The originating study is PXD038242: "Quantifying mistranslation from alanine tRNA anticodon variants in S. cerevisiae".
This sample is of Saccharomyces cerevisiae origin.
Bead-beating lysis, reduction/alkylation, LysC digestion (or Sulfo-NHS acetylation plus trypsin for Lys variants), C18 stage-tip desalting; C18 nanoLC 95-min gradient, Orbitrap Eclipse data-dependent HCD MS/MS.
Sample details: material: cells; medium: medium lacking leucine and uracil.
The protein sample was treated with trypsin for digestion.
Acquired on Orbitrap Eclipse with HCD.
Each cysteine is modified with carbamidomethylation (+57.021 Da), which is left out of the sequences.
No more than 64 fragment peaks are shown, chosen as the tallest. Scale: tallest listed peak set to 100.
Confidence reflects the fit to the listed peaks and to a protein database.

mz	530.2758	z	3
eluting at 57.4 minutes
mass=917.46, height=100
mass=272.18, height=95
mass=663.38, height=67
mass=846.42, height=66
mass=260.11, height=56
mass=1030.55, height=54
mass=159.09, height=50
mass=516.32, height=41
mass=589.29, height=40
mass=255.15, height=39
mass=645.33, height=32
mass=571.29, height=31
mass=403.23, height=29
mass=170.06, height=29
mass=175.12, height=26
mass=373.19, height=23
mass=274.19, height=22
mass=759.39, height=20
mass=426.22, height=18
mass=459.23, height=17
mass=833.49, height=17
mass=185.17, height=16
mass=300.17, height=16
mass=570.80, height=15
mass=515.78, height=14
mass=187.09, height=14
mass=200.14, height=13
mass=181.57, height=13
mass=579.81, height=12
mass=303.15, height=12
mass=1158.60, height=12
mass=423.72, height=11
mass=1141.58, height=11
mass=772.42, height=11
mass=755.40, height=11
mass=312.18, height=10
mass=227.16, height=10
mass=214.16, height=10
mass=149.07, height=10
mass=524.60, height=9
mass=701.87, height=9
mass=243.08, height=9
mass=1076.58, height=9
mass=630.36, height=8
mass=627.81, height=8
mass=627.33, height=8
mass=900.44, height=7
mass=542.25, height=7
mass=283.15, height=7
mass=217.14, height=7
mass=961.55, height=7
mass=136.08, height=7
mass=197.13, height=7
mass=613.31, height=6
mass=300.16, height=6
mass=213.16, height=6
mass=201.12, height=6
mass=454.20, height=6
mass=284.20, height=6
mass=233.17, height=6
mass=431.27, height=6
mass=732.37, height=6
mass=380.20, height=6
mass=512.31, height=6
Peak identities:
- 136.08: immonium Y
- 159.09: immonium W
- 175.12: y1
- 260.11: internal-MQ
- 272.18: a2
- 300.17: b2
- 312.18: y2
- 373.19: internal-IMQ
- 380.20: y5++
- 423.72: y6++
- 426.22: y3
- 459.23: y7++
- 515.78: y8++
- 524.60: parent-NH3+++
- 542.25: b4-NH3
- 570.80: y9-H2O++
- 571.29: y9-NH3++
- 579.81: y9++
- 589.29: y4
- 645.33: y10++
- 701.87: y11++
- 759.39: y5
- 846.42: y6
- 900.44: y7-NH3
- 917.46: y7
- 1030.55: y8
- 1141.58: y9-NH3
- 1158.60: y9
ID: WIMQIASK(ac)YNHR (prob. 0.99)
Mods: acetylation on K8
Molecular formula: C72H109N21O18S
Theoretical neutral mass: 1587.7980 Da
Share of listed intensity explained: 61%
Bond coverage: 11 of 11
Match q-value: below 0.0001
Organism: Saccharomyces cerevisiae
Residues the ladder does not order: none